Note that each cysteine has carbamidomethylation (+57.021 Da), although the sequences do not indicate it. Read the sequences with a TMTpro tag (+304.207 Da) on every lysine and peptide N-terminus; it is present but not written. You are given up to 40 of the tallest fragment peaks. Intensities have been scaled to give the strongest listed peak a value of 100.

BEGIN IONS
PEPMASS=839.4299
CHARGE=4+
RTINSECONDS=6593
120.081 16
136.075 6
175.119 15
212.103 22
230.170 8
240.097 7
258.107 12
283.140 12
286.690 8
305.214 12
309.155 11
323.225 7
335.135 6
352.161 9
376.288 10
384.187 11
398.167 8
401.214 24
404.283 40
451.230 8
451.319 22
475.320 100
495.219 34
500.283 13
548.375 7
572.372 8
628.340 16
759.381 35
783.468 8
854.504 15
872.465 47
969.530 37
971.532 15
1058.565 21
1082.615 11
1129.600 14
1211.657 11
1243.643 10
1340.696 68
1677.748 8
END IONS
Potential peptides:
- VAPPNADLEQEFQDGVPNASVIMQVPER (high)
Matched intensity: 88%; Bonds covered: 19 of 27; Residues the ladder does not order: P4-N5, Q10-V16, P26-E27
Ions assigned:
ion	m/z
b_2	475.320
y_12	1340.696
y_7	872.465
b_1	404.283
b_7	969.530
y_6	759.381
PPNAD internal	495.219
y_3	401.214
PN internal	212.103
y_9	1058.565
imm(F)	120.081
y_5	628.340
b_6	854.504
y_8	971.532
y_1	175.119
y_10	1129.600
y_4	500.283
PNA internal	283.140
EQ internal	258.107
intact tag	305.214
b_9	1211.657
b_8	1082.615
y_3-NH3	384.187
PPN internal	309.155
a_1	376.288
y_11	1243.643
b_5	783.468
PNAD internal	398.167
b_3	572.372
EQ-H2O internal	240.097

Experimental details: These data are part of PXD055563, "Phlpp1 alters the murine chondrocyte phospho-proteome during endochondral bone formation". This one is from Mus musculus. The sample: material: chondrocytes; extract: total protein (unenriched); fraction: 07. Enzyme: trypsin. Measurements were performed with Orbitrap Fusion Lumos as the instrument.